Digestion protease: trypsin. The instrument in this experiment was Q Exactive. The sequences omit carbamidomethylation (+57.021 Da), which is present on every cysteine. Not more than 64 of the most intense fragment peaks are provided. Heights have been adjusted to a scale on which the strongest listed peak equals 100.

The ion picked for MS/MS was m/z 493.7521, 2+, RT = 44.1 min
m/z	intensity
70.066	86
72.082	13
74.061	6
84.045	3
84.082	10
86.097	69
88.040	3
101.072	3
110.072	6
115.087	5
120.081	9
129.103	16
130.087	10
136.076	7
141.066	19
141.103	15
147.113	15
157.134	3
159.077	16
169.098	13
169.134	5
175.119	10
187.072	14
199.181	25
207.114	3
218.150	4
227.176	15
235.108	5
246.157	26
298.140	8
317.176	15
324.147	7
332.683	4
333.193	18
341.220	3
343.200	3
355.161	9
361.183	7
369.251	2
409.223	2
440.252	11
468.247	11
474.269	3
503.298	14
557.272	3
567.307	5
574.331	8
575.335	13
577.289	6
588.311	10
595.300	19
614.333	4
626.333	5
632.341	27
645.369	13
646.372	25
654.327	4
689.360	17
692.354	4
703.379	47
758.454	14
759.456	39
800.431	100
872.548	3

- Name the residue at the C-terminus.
  Lysine (K)

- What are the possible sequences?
  ADPAEGLWK, probability 99%

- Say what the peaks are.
  70.066: Imm-P
84.045: Imm-E-H2O
84.082: Imm-K-NH3
86.097: Imm-L/I
88.040: Imm-D
129.103: y1-H2O
130.087: y1-NH3
141.103: int. PA-CO
147.113: y1
159.077: a2
169.098: int. PA
187.072: b2
298.140: int. PAE
333.193: y2
355.161: b4
468.247: int. PAEGL
503.298: y4
614.333: y5-H2O
632.341: y5
654.327: int. PAEGLW
703.379: y6
800.431: y7

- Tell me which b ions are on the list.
  b2 and b4.

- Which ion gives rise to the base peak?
  The signal at m/z 800.431 corresponds to y7, namely the last 7 residues (PAEGLWK), charge 1+.

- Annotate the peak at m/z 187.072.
  The ion b2 gives the peak at m/z 187.072; it corresponds to the first 2 residues (AD), charge 1+.

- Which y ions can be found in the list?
  y1, y2, y4, y5, y6 and y7.